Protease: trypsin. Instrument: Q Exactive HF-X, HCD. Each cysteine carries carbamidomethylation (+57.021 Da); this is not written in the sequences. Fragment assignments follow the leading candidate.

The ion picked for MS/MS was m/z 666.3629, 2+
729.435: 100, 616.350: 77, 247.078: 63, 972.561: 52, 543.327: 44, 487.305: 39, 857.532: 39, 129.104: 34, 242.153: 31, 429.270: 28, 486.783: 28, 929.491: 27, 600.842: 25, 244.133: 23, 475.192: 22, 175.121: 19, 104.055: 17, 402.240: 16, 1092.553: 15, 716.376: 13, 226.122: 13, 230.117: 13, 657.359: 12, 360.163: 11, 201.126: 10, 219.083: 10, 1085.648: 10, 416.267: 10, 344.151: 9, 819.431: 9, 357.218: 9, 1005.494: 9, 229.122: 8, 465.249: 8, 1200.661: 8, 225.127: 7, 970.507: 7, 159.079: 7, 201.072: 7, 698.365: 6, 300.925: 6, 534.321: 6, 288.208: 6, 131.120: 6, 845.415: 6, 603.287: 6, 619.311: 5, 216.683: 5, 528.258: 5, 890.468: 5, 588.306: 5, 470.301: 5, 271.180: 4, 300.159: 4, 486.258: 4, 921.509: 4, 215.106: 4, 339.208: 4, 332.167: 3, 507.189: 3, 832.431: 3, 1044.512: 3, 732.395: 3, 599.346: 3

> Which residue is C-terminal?
It is arginine (R).

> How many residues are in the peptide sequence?
The peptide has 11 residues.

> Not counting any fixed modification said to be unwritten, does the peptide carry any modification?
Nope.

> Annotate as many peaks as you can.
729.435 is y6 | 616.350 is y5 | 247.078 is b2 | 972.561 is y8 | 543.327 is y9^2+ | 487.305 is y4 | 857.532 is y7 | 429.270 is y7^2+ | 486.783 is y8^2+ | 600.842 is y10^2+ | 244.133 is int DK | 475.192 is b4 | 175.121 is y1 | 104.055 is imm M | 716.376 is b6 | 657.359 is prec-H2O^2+ | 360.163 is b3 | 201.126 is int DI-CO | 219.083 is a2 | 1085.648 is y9 | 416.267 is y3 | 344.151 is int DID | 357.218 is int IDK | 229.122 is int DI | 698.365 is b6-H2O | 534.321 is y9-H2O^2+ | 288.208 is y2 | 845.415 is b7 | 603.287 is b5 | 470.301 is int IDKL | 271.180 is y2-NH3 | 332.167 is a3 | 1044.512 is b9

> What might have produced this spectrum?
MDIDKLEAQIR
Assignment confidence: near certain
Looks chimeric with: IQYPMIADPTGK [z=2] - 242.153 is b2 | 402.240 is y4 | 588.306 is y6 | 832.431 is y8 | 929.491 is y9 | 1092.553 is y10